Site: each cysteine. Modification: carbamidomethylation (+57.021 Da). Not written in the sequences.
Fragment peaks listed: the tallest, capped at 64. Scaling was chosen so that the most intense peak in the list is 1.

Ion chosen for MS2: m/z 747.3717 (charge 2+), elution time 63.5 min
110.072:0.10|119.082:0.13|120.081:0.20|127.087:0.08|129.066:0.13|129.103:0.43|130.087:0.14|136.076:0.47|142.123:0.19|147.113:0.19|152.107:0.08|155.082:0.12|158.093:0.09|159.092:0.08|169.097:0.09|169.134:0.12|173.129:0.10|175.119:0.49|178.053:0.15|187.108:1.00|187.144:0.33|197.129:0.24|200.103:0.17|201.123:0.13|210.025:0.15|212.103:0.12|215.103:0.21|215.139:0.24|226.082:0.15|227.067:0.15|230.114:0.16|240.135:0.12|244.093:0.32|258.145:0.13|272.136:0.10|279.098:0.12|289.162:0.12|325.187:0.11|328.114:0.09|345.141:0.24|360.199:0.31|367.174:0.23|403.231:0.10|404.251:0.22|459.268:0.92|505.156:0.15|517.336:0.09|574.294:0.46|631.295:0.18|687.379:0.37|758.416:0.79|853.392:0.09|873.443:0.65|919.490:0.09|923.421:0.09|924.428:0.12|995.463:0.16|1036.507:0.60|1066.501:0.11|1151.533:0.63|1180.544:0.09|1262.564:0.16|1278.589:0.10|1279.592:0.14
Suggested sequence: LTQDYDALDVANR (prob. 0.90)
Elemental formula: C63H100N18O24
Precursor mass error: +8.7 ppm
Explained intensity: 65%
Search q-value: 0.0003
Neutral mass: 1492.729 Da
Order not shown by the fragments: L1-T2
Peak annotations:
110.072:0.10 none|119.082:0.13 none|120.081:0.20 none|127.087:0.08 none|129.066:0.13 none|129.103:0.43 none|130.087:0.14 none|136.076:0.47 imm(Y)|142.123:0.19 none|147.113:0.19 none|152.107:0.08 none|155.082:0.12 none|158.093:0.09 y1-NH3|159.092:0.08 none|169.097:0.09 none|169.134:0.12 none|173.129:0.10 none|175.119:0.49 y1|178.053:0.15 none|187.108:1.00 int(DV-CO)|187.144:0.33 a2|197.129:0.24 b2-H2O|200.103:0.17 none|201.123:0.13 none|210.025:0.15 none|212.103:0.12 int(TQ-H2O)|215.103:0.21 int(DV)|215.139:0.24 b2|226.082:0.15 none|227.067:0.15 none|230.114:0.16 int(TQ)|240.135:0.12 none|244.093:0.32 int(QD)|258.145:0.13 none|272.136:0.10 y2-NH3|279.098:0.12 int(DY)|289.162:0.12 y2|325.187:0.11 b3-H2O|328.114:0.09 none|345.141:0.24 int(TQD)|360.199:0.31 y3|367.174:0.23 none|403.231:0.10 none|404.251:0.22 none|459.268:0.92 y4|505.156:0.15 none|517.336:0.09 none|574.294:0.46 y5|631.295:0.18 y11-H2O 2+|687.379:0.37 y6|758.416:0.79 y7|853.392:0.09 none|873.443:0.65 y8|919.490:0.09 none|923.421:0.09 none|924.428:0.12 none|995.463:0.16 none|1036.507:0.60 y9|1066.501:0.11 none|1151.533:0.63 y10|1180.544:0.09 none|1262.564:0.16 y11-NH3|1278.589:0.10 none|1279.592:0.14 y11

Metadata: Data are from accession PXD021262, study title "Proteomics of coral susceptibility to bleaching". The digesting enzyme was trypsin. For these measurements the instrument was Q Exactive and fragmentation was done by HCD.